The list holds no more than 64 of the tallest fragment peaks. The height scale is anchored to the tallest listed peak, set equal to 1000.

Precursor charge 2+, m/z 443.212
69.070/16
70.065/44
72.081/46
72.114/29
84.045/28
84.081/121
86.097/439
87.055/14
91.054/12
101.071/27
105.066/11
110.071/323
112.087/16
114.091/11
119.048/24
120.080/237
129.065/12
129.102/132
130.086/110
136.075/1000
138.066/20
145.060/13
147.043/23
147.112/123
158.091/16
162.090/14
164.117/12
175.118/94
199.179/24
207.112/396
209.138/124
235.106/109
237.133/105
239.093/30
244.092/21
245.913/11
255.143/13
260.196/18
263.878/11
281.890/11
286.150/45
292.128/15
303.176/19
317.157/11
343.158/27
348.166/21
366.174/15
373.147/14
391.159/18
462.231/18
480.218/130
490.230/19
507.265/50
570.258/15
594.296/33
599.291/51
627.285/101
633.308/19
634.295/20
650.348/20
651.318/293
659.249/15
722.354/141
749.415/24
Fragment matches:
175.118  y1
303.176  y2
507.265  y4
594.296  y5
651.318  y6
722.354  y7
235.106  b2
292.128  b3
158.091  y1-NH3
286.150  y2-NH3
633.308  y6-H2O
634.295  y6-NH3
317.157  y6-H2O^2
207.112  a2
129.065  int(AG)
145.060  int(GS)
84.045  immonium Q-NH3
101.071  immonium Q
112.087  immonium R-NH3
120.080  immonium F
136.075  immonium Y
Ranked matches:
#1 YAGSGFQR 0.99
Modified residues: none
Chemical formula: C39H56N12O12
Monoisotopic mass: 884.4141 Da
Backbone bonds with an ion: 6 of 7
Protein match: Cysteine--tRNA ligase (cysS, A0A0K2GIP6)
Residues: 351-358
Protein's organism: Nitrospira moscoviensis
Residues whose order the peaks leave open: G5-F6

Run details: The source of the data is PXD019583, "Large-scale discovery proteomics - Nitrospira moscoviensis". Sample source (organism): Nitrospira moscoviensis. Protease used: trypsin. Instrument used: Q Exactive.